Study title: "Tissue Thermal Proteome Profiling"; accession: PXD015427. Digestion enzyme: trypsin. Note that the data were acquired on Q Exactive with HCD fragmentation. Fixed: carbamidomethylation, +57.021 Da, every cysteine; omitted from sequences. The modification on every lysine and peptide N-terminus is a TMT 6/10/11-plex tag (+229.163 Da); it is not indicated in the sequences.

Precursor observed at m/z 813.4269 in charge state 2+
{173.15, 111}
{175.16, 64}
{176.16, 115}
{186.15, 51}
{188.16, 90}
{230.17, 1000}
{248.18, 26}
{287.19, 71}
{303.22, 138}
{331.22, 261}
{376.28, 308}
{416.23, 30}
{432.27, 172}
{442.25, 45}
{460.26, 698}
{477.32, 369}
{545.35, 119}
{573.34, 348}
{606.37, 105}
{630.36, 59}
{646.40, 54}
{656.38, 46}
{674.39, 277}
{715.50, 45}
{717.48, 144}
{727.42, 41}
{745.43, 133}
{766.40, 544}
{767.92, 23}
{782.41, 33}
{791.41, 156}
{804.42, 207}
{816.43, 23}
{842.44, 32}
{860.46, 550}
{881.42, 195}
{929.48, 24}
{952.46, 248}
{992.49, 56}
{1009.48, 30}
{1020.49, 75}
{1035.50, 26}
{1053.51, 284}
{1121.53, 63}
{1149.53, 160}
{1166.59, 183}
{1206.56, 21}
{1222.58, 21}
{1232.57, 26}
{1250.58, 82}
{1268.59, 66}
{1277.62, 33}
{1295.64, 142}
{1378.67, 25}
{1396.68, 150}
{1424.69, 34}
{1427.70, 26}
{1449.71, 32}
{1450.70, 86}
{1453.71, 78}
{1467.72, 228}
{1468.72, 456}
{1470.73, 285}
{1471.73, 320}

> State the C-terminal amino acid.
Lysine (K)

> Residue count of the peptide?
Its length is 10 residues.

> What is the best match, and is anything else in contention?
TELTADCETK
Estimated probability: 99%

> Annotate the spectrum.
{"230.17": "intact tag", "303.22": "a1", "331.22": "b1", "376.28": "y1", "432.27": "a2", "442.25": "b2-H2O", "460.26": "b2", "477.32": "y2", "545.35": "a3", "573.34": "b3", "606.37": "y3", "646.40": "a4", "656.38": "b4-H2O", "674.39": "b4", "727.42": "b5-H2O", "745.43": "b5", "766.40": "y4", "804.42": "p-H2O++", "842.44": "b6-H2O", "860.46": "b6", "881.42": "y5", "952.46": "y6", "992.49": "a7", "1020.49": "b7", "1035.50": "y7-H2O", "1053.51": "y7", "1121.53": "a8", "1149.53": "b8", "1166.59": "y8", "1222.58": "a9", "1232.57": "b9-H2O", "1250.58": "b9", "1277.62": "y9-H2O", "1295.64": "y9"}

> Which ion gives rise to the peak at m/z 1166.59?
That's y8 at m/z 1166.59, in other words the last 8 residues (LTADCETK), charge 1+.

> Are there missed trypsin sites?
None present.

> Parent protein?
T-kininogen 1 (Map1, P01048), residues 333 to 342; the same sequence is also encoded elsewhere (other genes: 4).

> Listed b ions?
b1, b2, b3, b4, b5, b6, b7, b8 and b9.